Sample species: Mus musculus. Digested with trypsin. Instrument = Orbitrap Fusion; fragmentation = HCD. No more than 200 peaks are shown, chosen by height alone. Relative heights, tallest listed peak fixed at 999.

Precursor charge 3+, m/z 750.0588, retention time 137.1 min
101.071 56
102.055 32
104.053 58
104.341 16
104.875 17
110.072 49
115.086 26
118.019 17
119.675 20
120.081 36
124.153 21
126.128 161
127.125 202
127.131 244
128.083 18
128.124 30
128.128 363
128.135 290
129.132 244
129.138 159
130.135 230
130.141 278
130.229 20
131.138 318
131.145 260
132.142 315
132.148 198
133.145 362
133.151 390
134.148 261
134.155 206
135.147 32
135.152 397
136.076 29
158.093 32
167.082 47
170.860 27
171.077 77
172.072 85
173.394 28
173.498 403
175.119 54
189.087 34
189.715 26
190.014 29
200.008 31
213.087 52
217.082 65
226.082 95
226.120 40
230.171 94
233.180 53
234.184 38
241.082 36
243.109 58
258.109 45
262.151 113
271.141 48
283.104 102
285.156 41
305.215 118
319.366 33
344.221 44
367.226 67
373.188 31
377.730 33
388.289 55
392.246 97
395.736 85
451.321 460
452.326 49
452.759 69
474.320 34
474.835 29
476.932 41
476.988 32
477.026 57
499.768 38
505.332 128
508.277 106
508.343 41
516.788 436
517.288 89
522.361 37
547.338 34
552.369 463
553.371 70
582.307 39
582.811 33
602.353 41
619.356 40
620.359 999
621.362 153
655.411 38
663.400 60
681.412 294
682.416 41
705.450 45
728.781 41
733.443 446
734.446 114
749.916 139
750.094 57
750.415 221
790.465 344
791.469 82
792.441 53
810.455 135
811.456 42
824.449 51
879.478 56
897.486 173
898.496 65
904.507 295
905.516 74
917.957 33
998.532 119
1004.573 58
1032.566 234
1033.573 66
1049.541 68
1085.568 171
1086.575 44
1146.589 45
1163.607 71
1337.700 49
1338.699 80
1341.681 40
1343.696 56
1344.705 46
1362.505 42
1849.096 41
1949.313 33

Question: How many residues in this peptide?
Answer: 15 amino acid residues.

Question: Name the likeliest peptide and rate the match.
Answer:
* (tmtpro)-SLDIGNQMSTSEETK(tmtpro) (0.99)

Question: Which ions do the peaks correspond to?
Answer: 451.321 is y1 +K(tmtpro) | 552.369 is y2 +T | 681.412 is y3 +E | 810.455 is y4 +E | 897.486 is y5 +S | 998.532 is y6 +T | 499.768 is y6(2+) | 1085.568 is y7 +S | 392.246 is b1 +(tmtpro)-S | 505.332 is b2 +L | 620.359 is b3 +D | 733.443 is b4 +I | 790.465 is b5 +G | 904.507 is b6 +N | 1032.566 is b7 +Q | 1163.607 is b8 +M | 663.400 is y3-H2O | 792.441 is y4-H2O | 879.478 is y5-H2O | 602.353 is b3-H2O | 1146.589 is b8-NH3 | 705.450 is a4 | 1004.573 is a7 | 171.077 is internal ST-H2O | 172.072 is internal GN | 189.087 is internal ST | 217.082 is internal SE | 243.109 is internal NQ | 285.156 is internal IGN | 101.071 is imm(Q) | 102.055 is imm(E) | 104.053 is imm(M) | 305.215 is whole tag | 126.128 is tag reporter | 127.125 is tag reporter | 127.131 is tag reporter | 128.124 is tag reporter | 128.128 is tag reporter | 128.135 is tag reporter | 129.132 is tag reporter | 129.138 is tag reporter | 130.135 is tag reporter | 130.141 is tag reporter | 131.138 is tag reporter | 131.145 is tag reporter | 132.142 is tag reporter | 132.148 is tag reporter | 133.145 is tag reporter | 133.151 is tag reporter | 134.148 is tag reporter | 134.155 is tag reporter | 135.147 is tag reporter | 135.152 is tag reporter | 452.326 is y1 iso1 | 553.371 is y2 iso1 | 621.362 is b3 iso1 | 682.416 is y3 iso1 | 734.446 is b4 iso1 | 791.469 is b5 iso1 | 811.456 is y4 iso1 | 898.496 is y5 iso1 | 905.516 is b6 iso1 | 1033.573 is b7 iso1 | 1086.575 is y7 iso1

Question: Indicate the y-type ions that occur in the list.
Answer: y1, y2, y3, y4, y5, y6 and y7.

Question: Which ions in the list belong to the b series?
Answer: b1, b2, b3, b4, b5, b6, b7 and b8.